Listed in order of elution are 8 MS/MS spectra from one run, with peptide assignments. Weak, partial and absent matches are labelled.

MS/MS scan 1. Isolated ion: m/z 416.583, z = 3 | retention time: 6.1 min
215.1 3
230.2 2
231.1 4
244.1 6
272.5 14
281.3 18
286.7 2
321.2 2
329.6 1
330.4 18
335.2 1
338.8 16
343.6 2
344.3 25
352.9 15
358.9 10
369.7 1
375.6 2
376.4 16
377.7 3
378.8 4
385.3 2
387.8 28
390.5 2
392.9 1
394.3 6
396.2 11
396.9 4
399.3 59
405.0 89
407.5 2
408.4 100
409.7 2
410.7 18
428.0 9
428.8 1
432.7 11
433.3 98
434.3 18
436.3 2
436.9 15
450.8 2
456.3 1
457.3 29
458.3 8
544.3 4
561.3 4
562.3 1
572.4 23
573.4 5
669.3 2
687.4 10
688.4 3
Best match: K(+229.16)VDDQGK(+229.16) - 0.70; else (+229.16)-KVDDQGK(+229.16) - 0.05
What each peak is for the leading candidate: y1 376.4; y2 433.3; y3 561.3; y3^2+ 281.3; y4^2+ 338.8; y5^2+ 396.2; b2 457.3; b3 572.4; b3^2+ 286.7; b4 687.4; b4^2+ 344.3; b5^2+ 408.4; b5-H2O^2+ 399.3; b6-H2O^2+ 428.0; a1 or y4-NH3^2+ 330.4; b6^2+ or y6-H2O^2+ 436.9; parent-H2O^3+ 410.7; y2 13C 434.3; b2 13C 458.3; y3 13C 562.3; b3 13C 573.4; b4 13C 688.4

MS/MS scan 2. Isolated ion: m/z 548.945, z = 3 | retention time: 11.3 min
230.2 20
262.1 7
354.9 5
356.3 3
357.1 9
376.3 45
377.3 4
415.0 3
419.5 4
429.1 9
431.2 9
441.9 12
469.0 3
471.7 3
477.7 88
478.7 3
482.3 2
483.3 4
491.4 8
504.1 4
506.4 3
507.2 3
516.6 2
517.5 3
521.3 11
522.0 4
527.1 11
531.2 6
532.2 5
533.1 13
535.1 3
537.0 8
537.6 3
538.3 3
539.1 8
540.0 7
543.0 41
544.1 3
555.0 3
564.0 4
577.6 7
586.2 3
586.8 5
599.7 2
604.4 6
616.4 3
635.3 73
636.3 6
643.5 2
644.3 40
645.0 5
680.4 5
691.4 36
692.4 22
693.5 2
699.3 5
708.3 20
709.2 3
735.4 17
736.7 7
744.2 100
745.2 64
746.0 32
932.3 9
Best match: (+229.16)-GASGGGSGGDSLDK(+229.16) plus a sodium ion in place of a proton (+21.982 Da), site not determined - 0.90
What each peak is: y1 376.3; y2 491.4; y3 604.4; y4 691.4; y12^2+ 644.3; b6 616.4; b10^2+ 477.7; b11^2+ 521.3; b13^2+ 635.3; parent-H2O^3+ 543.0; y1 13C 377.3

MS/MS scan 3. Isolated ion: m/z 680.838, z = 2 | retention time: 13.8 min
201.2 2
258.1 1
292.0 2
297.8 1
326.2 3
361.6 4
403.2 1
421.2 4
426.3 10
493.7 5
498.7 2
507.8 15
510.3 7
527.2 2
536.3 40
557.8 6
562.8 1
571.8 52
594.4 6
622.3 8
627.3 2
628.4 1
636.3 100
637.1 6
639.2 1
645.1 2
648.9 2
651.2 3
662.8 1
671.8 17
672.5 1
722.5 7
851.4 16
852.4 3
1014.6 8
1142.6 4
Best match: (+229.16)-IGGHGAEYGAEA - 0.99
What each peak is: y5 510.3; b4 594.4; b6 722.5; b7 851.4; b7^2+ 426.3; b8 1014.6; b8^2+ 507.8; b9^2+ 536.3; b10 1142.6; b10^2+ 571.8; b11^2+ 636.3; y2-H2O 201.2; y6-NH3 622.3; parent-H2O^2+ 671.8; b7 13C 852.4

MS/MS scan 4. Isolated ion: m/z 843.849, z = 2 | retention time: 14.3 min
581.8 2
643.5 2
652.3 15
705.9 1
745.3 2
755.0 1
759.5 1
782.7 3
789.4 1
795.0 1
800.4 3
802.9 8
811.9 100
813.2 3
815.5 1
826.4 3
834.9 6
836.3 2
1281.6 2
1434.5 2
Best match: (+229.16)-NSTYGVNSNDMM(+15.99)S + a sodium ion in place of a proton (+21.982 Da) (site open) - 0.30; else (+229.16)-NSTYGVNSNDM(+15.99)MS and a sodium ion in place of a proton (+21.982 Da), position not fixed by the fragments - 0.05
What each peak is for the leading candidate: b10^2+ 652.3; parent-H2O^2+ 834.9

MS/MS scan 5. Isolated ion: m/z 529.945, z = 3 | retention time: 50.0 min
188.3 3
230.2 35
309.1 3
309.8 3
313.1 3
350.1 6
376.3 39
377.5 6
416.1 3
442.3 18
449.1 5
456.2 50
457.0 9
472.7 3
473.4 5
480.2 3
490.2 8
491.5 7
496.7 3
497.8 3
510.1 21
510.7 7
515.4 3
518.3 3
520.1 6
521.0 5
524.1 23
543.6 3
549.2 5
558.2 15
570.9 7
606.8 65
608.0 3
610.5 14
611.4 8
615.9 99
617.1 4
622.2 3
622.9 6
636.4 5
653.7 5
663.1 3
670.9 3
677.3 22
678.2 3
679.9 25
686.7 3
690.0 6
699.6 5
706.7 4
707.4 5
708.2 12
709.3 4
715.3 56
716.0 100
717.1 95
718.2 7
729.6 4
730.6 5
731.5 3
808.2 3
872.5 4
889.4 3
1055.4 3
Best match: unknown

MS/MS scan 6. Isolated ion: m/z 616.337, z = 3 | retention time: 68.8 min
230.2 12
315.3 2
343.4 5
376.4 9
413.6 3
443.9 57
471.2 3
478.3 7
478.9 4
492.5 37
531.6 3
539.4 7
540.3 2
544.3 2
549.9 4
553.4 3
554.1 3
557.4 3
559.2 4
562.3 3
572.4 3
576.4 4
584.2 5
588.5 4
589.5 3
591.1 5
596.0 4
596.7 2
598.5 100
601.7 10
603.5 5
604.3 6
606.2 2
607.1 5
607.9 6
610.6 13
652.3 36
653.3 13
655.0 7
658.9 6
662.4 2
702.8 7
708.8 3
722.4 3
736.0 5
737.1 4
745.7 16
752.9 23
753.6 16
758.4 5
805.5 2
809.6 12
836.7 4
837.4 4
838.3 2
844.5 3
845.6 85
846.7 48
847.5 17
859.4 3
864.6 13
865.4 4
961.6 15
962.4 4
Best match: (+229.16)-ITSGPFEPDLYK(+229.16) with a sodium ion in place of a proton (+21.982 Da) (unlocalised) - 0.90
What each peak is: y1 376.4; y2 539.4; y3 652.3; y5^2+ 443.9; y9^2+ 658.9; y11^2+ 752.9; b1 343.4; b4 588.5; b7 961.6; b9^2+ 598.5; parent-H2O^3+ 610.6; y2 13C 540.3; y3 13C 653.3

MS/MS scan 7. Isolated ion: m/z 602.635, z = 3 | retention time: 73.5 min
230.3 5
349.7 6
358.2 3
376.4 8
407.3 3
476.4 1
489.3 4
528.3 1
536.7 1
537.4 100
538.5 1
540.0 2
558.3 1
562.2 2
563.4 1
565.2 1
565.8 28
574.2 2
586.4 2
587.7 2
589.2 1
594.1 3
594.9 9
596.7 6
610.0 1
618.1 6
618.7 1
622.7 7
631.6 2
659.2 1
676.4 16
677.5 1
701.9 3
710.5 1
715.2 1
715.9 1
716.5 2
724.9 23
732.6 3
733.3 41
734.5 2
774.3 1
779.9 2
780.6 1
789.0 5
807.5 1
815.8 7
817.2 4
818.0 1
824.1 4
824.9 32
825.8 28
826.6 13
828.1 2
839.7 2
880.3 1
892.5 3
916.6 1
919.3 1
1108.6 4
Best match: (+229.16)-QMEDFLDNWK(+229.16) + a sodium ion in place of a proton (+21.982 Da) (site open) - 0.90
What each peak is: y1 376.4; y2 562.2; y3 676.4; y4^2+ 407.3; y6^2+ 537.4; y7^2+ 594.9; y9^2+ 724.9; b2 489.3; b4 733.3; b7^2+ 565.8; parent-H2O^3+ 596.7; y3 13C 677.5; b4 13C 734.5

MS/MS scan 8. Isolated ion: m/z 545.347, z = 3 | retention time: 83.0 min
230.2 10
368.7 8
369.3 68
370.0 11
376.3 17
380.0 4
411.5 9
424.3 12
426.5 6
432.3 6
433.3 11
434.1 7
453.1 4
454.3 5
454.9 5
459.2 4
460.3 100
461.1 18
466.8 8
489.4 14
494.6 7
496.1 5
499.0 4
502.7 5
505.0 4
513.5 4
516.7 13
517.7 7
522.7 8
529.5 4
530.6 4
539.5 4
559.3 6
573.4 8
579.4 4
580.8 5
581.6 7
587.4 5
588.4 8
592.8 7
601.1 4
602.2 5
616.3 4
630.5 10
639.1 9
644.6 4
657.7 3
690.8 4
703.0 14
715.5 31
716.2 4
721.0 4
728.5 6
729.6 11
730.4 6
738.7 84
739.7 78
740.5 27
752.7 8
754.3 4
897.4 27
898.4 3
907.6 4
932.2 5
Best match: (+229.16)-TQPILDILLK(+229.16) and a sodium ion in place of a proton (+21.982 Da), position not fixed by the fragments - 0.40
What each peak is: y1 376.3; y2 489.4; y4 715.5; y8^2+ 588.4; b2 459.2; b2^2+ 230.2; b6^2+ 460.3; b7^2+ 516.7; b8^2+ 573.4

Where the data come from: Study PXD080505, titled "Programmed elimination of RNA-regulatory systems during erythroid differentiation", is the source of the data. Organisms in this study: Homo sapiens and Mus musculus. Sorted reticulocytes lysed in urea, reduced/alkylated, chloroform-methanol precipitated, Trypsin/LysC digested, TMT labeled, pooled, basic pH reversed-phase fractionated (12 fractions), nanoLC on Accucore C18, Orbitrap Lumos/Ascend with FAIMS in SPS-MS3 mode. The sample: material: sorted blood reticulocytes; method: TMT multiplexed, SPS-MS3 with FAIMS; fraction: BPRP fraction 08. Digestion: trypsin. Frag. method: CID. Low-resolution MS/MS; allow 0.5 m/z on fragment masses.